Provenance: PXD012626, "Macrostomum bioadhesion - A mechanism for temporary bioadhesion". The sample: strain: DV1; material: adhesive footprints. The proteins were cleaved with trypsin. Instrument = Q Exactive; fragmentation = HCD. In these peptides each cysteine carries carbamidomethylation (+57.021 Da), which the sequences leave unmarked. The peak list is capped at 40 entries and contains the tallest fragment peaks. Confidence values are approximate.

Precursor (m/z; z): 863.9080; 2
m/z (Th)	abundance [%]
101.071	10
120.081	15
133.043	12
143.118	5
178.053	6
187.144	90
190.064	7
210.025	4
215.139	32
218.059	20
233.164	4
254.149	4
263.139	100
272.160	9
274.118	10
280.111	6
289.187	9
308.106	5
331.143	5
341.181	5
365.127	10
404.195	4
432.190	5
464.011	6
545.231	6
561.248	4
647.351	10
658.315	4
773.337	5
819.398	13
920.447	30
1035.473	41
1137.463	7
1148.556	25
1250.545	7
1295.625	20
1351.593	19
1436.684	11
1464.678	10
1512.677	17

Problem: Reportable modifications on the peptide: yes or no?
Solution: No, none to report.

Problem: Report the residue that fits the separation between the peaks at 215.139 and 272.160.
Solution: The peaks are 57.021 apart, matching glycine (G) with residue mass 57.021.

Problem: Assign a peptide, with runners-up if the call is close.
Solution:
1. TLGCFIDTGDRDLPF, probability 99%

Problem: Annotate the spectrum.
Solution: {"120.08": "imm(F)", "133.04": "imm(C(cam))", "187.14": "a2", "190.06": "int. GC-CO", "215.14": "b2", "218.06": "int. GC", "254.15": "b3-H2O", "263.14": "y2", "272.16": "b3", "280.11": "int. CF-CO", "308.11": "int. CF", "331.14": "int. LGC", "365.13": "int. GCF", "404.20": "a4", "432.19": "b4", "561.25": "b5-H2O", "647.35": "y5", "819.40": "y7", "920.45": "y8", "1035.47": "y9", "1148.56": "y10", "1295.63": "y11", "1351.59": "b12", "1436.68": "a13", "1464.68": "b13", "1512.68": "y13"}

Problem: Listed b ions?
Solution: b2, b3, b4, b12 and b13.

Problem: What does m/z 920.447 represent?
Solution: The ion at m/z 920.447 is y8, corresponding to the last 8 residues (TGDRDLPF), charge 1+.

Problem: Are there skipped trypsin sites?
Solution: 1 (after R11).